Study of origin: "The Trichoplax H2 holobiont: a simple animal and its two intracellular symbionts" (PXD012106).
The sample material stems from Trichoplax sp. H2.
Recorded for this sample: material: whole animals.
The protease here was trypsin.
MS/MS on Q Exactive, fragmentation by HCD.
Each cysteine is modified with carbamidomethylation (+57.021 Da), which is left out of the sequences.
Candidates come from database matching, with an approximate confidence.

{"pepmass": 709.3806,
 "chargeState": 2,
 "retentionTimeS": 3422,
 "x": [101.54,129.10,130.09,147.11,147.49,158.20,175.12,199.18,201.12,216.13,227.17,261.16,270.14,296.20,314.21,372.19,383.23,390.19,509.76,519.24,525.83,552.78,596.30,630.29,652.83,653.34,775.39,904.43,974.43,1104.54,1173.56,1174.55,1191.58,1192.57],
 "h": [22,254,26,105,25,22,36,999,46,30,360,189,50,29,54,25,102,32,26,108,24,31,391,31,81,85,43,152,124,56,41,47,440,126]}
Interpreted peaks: 147.11 y1 +K; 261.16 y2 +N; 519.24 y4 +EE; 775.39 y6 +QK; 904.43 y7 +E; 552.78 y9^2 +SL; 1191.58 y10 +S; 596.30 y10^2; 652.83 y11^2 +I; 227.17 b2 +II; 314.21 b3 +S; 129.10 y1-H2O; 130.09 y1-NH3; 372.19 y3-H2O; 1174.55 y10-NH3; 296.20 b3-H2O; 383.23 b4-H2O; 199.18 a2; 201.12 int. IS
Leading candidate: IISSLEQKEENK (99%)
Modified residues: none; Formula: C60H104N16O23; Mass error: +0.4 ppm; Bond coverage: 8 of 11; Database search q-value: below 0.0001; Source protein: 14-3-3 protein epsilon (TRIADDRAFT_63383, B3S6H3); Stretches of unproven order: S4-L5, Q7-K8